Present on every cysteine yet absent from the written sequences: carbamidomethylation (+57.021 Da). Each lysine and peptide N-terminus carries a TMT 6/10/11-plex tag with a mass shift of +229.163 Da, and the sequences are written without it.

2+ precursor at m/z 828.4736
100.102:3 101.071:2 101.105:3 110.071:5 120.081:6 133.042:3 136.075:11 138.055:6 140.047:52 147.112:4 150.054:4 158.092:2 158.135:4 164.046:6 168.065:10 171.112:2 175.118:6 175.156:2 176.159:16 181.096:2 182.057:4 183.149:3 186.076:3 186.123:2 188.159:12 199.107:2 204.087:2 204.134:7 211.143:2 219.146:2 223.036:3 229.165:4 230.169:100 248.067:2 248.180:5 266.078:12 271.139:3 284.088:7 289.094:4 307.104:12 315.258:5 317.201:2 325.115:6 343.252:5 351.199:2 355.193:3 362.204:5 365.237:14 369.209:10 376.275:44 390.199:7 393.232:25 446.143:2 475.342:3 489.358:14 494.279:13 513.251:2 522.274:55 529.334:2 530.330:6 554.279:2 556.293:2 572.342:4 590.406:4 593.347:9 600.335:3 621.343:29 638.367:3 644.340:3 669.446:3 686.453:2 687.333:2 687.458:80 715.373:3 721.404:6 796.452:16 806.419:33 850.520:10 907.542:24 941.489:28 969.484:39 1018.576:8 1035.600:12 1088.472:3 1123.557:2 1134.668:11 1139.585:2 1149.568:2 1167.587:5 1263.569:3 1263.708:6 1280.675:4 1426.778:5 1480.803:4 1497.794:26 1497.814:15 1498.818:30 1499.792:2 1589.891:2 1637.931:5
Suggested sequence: YEVQGYPTLK, 0.99
Formula: C72[13C]8H124N14[15N]2O21; Monoisotopic mass: 1654.9336 Da; Bond coverage: 9 of 9; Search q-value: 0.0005; Taxon: Nematostella vectensis; Order taken from the database: none
Interpreted peaks: 101.071 [Q immonium]; 136.075 [Y immonium]; 171.112 [PT-CO internal]; 181.096 [PT-H2O internal]; 199.107 [PT internal]; 230.169 [whole tag]; 365.237 [a1]; 376.275 [y1]; 393.232 [b1]; 489.358 [y2]; 494.279 [a2]; 522.274 [b2]; 590.406 [y3]; 593.347 [a3]; 621.343 [b3]; 669.446 [y4-H2O]; 687.458 [y4]; 806.419 [b5]; 850.520 [y5]; 907.542 [y6]; 941.489 [a6]; 969.484 [b6]; 1018.576 [y7-NH3]; 1035.600 [y7]; 1134.668 [y8]; 1139.585 [a8]; 1149.568 [b8-H2O]; 1167.587 [b8]; 1263.708 [y9]; 1280.675 [b9]

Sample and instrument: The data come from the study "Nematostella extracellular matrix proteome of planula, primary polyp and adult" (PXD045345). organism=Nematostella vectensis. Conditions of this sample: material: decellularized mesoglea (extracellular matrix). Digestion protease: trypsin. Tandem mass spectra were obtained on Q Exactive.